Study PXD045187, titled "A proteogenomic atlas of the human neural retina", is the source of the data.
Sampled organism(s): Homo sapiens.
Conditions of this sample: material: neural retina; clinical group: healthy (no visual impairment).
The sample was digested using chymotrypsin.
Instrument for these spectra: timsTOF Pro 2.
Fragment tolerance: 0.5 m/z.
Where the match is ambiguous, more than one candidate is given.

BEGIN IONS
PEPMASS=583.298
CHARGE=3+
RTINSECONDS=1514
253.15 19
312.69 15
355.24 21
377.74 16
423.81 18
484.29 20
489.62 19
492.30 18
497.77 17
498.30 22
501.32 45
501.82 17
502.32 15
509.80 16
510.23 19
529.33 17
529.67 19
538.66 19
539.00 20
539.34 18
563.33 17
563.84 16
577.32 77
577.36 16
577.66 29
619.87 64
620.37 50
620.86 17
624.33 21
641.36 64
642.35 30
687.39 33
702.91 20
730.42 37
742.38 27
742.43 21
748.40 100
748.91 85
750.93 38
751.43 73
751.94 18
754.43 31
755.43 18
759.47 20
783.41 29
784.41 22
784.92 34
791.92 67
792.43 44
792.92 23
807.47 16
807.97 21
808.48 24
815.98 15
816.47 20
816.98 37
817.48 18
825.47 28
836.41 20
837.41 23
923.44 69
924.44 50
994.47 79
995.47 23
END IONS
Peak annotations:
- 253.15: y2
- 510.23: y4
- 836.41: y7
- 923.44: y8
- 994.47: y9
- 497.77: y9++
- 641.36: b5
- 754.43: b6
- 377.74: b6++
- 825.47: b7
- 563.33: b10++
- 619.87: b11++
- 748.40: b13++
- 791.92: b14++
- 624.33: b5-NH3
- 807.47: b7-H2O
- 577.32: precursor-H2O+++
- 642.35: b5 isotope
- 755.43: b6 isotope
- 924.44: y8 isotope
- 995.47: y9 isotope
Sequences that fit: {"QLRQDIASGRLPC(cam)SF": "99%"}
Modifications: carbamidomethylation on C13 | Elemental formula: C74H122N24O23S | Explained intensity: 43% | Bond coverage: 8 of 14 | From protein: Band 4.1-like protein 2 (EPB41L2, O43491) | Residues the ladder does not order: Q1-D5, G9-R10, P12-C13